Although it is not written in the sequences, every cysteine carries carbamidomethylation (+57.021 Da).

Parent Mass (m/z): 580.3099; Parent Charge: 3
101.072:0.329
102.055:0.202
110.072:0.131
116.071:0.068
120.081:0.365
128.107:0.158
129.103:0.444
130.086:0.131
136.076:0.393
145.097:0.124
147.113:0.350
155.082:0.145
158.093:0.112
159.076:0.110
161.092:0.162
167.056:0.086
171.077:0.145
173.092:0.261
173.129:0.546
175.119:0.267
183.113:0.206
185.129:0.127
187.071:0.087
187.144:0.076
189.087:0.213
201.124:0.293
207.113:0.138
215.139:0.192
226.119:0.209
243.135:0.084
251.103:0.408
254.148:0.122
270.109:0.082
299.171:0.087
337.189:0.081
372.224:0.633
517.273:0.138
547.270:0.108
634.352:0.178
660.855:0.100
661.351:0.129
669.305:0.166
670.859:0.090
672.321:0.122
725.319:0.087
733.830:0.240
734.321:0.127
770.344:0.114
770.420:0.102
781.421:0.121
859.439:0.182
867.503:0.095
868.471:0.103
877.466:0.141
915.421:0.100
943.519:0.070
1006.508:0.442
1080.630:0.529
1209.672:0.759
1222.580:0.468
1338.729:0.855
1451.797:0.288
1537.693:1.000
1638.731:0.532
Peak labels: 175.119 (y(1)), 867.503 (y(8)), 1080.630 (y(10)), 1209.672 (y(11)), 1451.797 (y(13)), 158.093 (y(1)-NH3), 207.113 (y(4)-NH3^2+), 660.855 (y(12)-H2O^2+), 661.351 (y(12)-NH3^2+), 270.109 (b(3)-H2O), 102.055 (a(1)), 173.092 (a(2)), 299.171 (int(VQA)), 101.072 (imm Q)
Proposed sequence: EASLEEGRPLVQASPR [leaning]

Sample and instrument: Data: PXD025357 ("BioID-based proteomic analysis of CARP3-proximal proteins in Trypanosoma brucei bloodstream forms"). organism=Trypanosoma brucei. The sample: material: cells; time: bloodstream form. The digestion used trypsin. MS instrument: Q Exactive. Fragment peaks have been charge-reduced to 1+ wherever their charge could be determined.